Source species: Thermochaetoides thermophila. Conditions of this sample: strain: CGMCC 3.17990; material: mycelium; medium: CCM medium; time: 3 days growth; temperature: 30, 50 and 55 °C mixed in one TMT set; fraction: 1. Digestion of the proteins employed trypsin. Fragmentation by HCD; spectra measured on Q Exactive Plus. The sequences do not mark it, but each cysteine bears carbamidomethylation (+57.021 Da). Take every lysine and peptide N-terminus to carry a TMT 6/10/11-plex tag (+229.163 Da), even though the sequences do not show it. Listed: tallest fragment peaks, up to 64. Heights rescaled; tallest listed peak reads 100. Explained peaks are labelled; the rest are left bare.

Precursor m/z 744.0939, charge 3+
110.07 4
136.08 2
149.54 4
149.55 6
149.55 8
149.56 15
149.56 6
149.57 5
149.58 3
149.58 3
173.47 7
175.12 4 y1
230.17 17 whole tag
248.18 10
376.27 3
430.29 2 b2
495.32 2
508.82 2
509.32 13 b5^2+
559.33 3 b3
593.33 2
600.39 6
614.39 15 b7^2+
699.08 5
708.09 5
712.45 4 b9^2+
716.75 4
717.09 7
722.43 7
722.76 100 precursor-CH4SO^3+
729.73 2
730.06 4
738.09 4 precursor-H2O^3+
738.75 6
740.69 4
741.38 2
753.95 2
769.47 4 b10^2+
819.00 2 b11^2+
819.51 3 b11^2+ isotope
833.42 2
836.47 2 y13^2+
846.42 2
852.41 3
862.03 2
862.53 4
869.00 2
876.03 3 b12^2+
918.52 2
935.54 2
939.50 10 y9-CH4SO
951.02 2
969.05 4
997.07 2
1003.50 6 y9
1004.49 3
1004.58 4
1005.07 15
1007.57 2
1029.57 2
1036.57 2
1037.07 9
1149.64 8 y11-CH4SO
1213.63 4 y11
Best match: TVETKPLPVNVNM(ox)ASR
Posterior probability: 99%
Modifications: oxidation on M13
Formula: C91[13C]8H170N24[15N]2O29S
Monoisotopic mass: 2229.2557 Da
Precursor error: +1.9 ppm
Bonds covered: 9 of 15
Organism: Chaetomium thermophilum